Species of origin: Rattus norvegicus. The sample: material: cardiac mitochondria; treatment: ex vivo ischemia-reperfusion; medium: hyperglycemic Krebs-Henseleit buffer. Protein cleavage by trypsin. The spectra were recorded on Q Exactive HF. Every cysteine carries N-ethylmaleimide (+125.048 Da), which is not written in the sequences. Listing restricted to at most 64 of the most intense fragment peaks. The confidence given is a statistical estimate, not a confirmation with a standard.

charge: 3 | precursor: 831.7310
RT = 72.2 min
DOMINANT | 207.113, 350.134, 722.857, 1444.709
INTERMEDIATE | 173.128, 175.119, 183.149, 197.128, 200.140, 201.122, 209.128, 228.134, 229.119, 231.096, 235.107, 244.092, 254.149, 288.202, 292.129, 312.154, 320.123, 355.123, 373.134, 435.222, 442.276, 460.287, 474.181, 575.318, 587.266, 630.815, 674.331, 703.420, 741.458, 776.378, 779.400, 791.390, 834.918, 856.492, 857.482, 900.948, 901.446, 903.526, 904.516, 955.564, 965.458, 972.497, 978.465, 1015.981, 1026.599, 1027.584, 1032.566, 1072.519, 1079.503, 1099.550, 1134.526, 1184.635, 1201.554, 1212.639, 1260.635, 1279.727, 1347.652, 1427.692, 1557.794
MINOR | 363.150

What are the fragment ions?
SL-CO internal (173.128), y_1 (175.119), SL internal (201.122), a_2 (207.113), DL internal (229.119), TE internal (231.096), b_2 (235.107), DQ internal (244.092), b_3 (350.134), EDQ-H2O internal (355.123), EDQ internal (373.134), y_4-H2O (442.276), y_4 (460.287), TEDQ internal (474.181), y_5 (575.318), y_10++ (630.815), y_11++ (674.331), y_12++ (722.857), y_13++ (779.400), y_14-NH3++ (834.918), y_15++ (900.948), y_15++ iso1 (901.446), y_8 (903.526), y_16++ (965.458), y_17++ (1015.981), y_9 (1032.566), y_18++ (1072.519), y_10 (1260.635), y_11 (1347.652), y_12-NH3 (1427.692), y_12 (1444.709), y_13 (1557.794)

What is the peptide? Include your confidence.
YADLTEDQLPSCESLKDTIAR
Est. probability: 0.99

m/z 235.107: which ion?
mz=235.107; ion=b_2; description=the first 2 residues (YA), charge 1+

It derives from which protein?
Phosphoglycerate mutase 1 (Pgam1, P25113), residues 142 to 162.

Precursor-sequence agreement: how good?
Theoretical m/z = 831.7320, thus error = -1.2 ppm.

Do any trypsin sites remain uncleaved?
1 missed, following K16.